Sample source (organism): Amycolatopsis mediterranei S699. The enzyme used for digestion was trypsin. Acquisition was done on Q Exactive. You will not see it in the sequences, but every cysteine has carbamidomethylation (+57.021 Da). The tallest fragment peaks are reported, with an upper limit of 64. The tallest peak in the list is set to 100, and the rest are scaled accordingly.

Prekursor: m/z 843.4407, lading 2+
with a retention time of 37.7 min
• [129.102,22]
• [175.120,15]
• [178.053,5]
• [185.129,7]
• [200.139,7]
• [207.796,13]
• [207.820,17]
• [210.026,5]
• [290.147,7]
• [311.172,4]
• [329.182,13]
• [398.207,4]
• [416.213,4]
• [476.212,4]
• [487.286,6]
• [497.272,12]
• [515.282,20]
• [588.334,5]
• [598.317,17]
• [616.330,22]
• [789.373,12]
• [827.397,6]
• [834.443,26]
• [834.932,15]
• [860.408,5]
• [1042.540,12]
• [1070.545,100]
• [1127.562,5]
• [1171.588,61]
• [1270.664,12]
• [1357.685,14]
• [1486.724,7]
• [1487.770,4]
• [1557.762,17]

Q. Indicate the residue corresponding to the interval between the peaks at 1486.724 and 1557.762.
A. Spacing 71.038 -> alanine (A), residue mass 71.037.

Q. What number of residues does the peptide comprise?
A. A total of 16 residues.

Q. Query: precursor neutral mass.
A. 1684.867 Da. Working: subtract the proton mass 1.00728 from the m/z, then multiply by 2.

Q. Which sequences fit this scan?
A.
  KAESVTPLAAELGEDR, probability 99%

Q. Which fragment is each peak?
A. 1070.545 [y10]; 1171.588 [y11]; 616.330 [b6]; 515.282 [b5]; 1557.762 [y15]; 598.317 [b6-18]; 834.932 [prec-17^2]; 175.120 [y1]; 1357.685 [y13]; 329.182 [b3]; 789.373 [y7]; 1270.664 [y12]; 497.272 [b5-18]; 200.139 [b2]; 1486.724 [y14]; 185.129 [int. LA]; 290.147 [y2]; 487.286 [a5]; 588.334 [a6]; 860.408 [y8]; 311.172 [b3-18]; 398.207 [b4-18]; 476.212 [y4]; 416.213 [b4]